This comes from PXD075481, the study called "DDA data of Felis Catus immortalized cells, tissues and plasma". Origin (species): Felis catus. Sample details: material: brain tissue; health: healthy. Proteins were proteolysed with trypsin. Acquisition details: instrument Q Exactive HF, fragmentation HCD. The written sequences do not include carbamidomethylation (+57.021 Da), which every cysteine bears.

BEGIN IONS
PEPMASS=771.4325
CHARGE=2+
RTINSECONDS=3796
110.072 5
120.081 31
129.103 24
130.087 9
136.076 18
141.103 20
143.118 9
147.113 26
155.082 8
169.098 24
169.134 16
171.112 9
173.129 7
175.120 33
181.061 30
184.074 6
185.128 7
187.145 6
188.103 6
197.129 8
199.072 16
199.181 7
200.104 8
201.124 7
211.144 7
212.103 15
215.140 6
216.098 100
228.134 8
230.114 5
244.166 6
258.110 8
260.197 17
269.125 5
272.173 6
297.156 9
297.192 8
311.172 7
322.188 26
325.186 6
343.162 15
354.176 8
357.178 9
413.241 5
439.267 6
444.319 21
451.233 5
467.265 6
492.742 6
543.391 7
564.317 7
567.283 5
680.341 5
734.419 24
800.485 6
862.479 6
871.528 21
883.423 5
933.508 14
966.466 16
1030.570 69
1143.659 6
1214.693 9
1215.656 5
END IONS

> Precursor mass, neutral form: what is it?
Multiplying (m/z − 1.00728) by 2 gives a neutral mass of 1540.850 Da.

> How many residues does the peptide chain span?
Length: 14 residues.

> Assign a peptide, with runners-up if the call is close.
1. SQLDNLAQEVALLK - 99%

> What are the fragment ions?
ion	m/z
y_1	147.113
y_2	260.197
y_4	444.319
y_5	543.391
y_7	800.485
y_8	871.528
b_2	216.098
y_1-H2O	129.103
y_1-NH3	130.087
b_2-NH3	199.072
b_3-H2O	311.172
a_2	188.103
internal LDN	343.162
internal QLD	357.178
internal EVAL	413.241

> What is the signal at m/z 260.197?
Peak m/z 260.197 -> y_2: the last 2 residues (LK), charge 1+.

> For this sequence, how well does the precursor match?
Calc. m/z 771.4303, error +2.8 ppm.